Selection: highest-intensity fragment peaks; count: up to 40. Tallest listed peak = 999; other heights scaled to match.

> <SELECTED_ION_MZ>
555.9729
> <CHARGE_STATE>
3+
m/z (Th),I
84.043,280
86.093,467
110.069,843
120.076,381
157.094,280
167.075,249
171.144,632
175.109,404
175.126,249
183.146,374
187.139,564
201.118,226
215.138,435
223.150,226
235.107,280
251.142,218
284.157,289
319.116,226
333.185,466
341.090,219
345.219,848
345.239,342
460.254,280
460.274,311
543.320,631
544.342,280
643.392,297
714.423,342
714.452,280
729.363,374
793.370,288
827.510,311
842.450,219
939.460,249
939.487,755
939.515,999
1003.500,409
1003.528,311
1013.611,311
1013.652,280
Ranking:
- VVTLIHPIAM(ox)DDGLR (confidence 0.60)
Peak annotations:
110.069	H immonium
345.219	y3
460.254	y4
939.487	y9-64
1003.500	y9

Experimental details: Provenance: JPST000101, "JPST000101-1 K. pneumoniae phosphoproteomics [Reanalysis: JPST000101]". Source organism: Klebsiella pneumoniae. Sample details: extract: phosphopeptide enrichment. Proteolysis: trypsin. MS instrument: TripleTOF 5600.